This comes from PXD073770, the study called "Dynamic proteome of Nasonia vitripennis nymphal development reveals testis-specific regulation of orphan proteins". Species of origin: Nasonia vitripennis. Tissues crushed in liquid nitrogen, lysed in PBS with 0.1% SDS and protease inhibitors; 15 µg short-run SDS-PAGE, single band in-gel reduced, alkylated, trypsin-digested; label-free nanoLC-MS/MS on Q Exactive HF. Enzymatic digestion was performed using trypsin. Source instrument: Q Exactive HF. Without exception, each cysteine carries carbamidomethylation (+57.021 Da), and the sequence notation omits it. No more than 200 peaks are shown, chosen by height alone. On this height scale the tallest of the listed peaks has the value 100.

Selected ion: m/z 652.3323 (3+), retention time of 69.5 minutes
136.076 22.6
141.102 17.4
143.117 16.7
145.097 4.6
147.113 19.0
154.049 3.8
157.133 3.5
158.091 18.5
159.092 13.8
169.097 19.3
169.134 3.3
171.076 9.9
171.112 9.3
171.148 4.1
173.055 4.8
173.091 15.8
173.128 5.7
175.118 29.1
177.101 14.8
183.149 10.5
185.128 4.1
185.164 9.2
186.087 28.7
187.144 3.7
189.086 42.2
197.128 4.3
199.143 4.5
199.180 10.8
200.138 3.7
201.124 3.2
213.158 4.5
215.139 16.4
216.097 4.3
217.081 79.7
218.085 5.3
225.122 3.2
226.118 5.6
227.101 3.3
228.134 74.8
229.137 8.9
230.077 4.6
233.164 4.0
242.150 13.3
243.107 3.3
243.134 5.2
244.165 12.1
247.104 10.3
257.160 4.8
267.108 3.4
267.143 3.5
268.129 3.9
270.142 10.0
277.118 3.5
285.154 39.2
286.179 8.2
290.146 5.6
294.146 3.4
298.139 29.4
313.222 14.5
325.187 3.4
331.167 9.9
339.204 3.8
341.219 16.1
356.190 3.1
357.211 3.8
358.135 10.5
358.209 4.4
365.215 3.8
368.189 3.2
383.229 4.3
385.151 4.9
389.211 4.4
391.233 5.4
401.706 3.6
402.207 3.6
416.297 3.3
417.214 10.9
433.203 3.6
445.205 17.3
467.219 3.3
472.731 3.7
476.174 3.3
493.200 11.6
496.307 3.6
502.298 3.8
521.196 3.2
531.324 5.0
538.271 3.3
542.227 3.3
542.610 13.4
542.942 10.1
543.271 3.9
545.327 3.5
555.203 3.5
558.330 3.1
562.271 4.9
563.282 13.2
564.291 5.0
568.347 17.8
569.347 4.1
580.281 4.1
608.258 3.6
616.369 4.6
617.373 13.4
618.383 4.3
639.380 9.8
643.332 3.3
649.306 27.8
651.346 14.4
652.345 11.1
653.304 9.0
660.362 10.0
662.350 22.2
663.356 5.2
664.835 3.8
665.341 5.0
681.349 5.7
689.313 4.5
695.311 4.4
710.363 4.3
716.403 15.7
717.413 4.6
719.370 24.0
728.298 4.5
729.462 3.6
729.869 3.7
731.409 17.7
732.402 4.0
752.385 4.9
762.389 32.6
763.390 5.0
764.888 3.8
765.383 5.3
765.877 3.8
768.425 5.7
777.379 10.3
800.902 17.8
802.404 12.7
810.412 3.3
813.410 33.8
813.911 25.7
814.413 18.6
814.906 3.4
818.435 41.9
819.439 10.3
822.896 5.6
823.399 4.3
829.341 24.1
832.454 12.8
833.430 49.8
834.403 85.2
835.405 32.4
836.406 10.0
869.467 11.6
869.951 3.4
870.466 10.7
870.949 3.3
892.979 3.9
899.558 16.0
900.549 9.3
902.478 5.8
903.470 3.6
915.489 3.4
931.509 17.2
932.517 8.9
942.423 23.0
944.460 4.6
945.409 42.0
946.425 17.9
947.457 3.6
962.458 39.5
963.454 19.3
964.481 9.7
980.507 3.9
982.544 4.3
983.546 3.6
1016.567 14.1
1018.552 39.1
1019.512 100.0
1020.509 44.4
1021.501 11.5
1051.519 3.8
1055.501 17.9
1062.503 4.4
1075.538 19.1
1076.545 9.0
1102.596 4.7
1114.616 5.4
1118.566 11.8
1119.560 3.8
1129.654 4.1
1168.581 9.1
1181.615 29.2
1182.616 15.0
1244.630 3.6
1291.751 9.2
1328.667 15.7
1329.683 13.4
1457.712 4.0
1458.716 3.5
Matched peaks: b(2) = 217.08 | a(2) = 189.09 | y(7) = 818.44 | y(9) = 1018.55 | y(14)++ = 813.41 | int PAE = 298.14 | y(10) = 1181.62 | y(1) = 175.12 | y(14)++ isotope = 813.91 | imm Y = 136.08 | y(14)++ 2nd isotope = 814.41 | y(1)-NH3 = 158.09 | y(6) = 731.41 | int PAEF = 445.21 | y(8) = 931.51 | y(11) = 1328.67 | y(10) isotope = 1182.62 | y(14)+++ = 542.61 | y(7) isotope = 819.44 | y(14)+++ isotope = 542.94 | y(5) = 660.36 | y(8) isotope = 932.52 | y(13)++ isotope = 765.38 | b(2) isotope = 218.09 | y(4) = 531.32 | y(4)-H2O++ = 257.16 | y(12) = 1457.71 | int DIK = 357.21 | y(13)++ = 764.89 | y(3)-NH3++ = 200.14 | y(12) isotope = 1458.72 | y(15)++ = 869.95 | y(3) = 416.30 | y(5)-NH3 = 643.33
Candidates:
1. SELPAEFYSLSAEDIKR (0.99)
Mods: none; Formula: C87H135N21O30; Mass error: +3.4 ppm; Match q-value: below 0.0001; Protein match: UBX domain-containing protein (100118419, A0A7M7GBS0); Residues: 287-303; Observed mass: 1953.975 Da; Order not shown by the fragments: S1-E2, I15-K16